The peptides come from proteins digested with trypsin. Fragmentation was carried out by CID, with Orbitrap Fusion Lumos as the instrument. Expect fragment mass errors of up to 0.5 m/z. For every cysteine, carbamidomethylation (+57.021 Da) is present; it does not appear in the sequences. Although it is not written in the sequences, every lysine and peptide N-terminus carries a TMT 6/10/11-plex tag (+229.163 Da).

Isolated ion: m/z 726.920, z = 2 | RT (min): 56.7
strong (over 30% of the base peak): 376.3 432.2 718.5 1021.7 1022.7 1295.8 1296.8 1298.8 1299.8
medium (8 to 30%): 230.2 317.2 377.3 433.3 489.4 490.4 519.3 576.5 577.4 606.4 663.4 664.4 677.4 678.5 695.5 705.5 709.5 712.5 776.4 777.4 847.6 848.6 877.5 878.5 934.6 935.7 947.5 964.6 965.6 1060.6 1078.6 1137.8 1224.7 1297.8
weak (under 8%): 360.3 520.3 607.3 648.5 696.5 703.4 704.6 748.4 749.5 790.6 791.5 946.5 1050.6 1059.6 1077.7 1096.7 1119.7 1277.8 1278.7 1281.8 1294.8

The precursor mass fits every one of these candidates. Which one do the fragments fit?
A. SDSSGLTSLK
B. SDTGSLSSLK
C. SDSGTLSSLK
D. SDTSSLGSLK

Answer: A

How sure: high
Ion assignments:
317.2,b1
376.3,y1
377.3,y1 iso1
432.2,b2
433.3,b2 iso1
489.4,y2
519.3,b3
576.5,y3
606.4,b4
663.4,b5
677.4,y4
748.4,a6
776.4,b6
790.6,y5
847.6,y6
877.5,b7
934.6,y7
946.5,b8-H2O
964.6,b8
1021.7,y8
1059.6,b9-H2O
1077.7,b9
1119.7,y9-NH3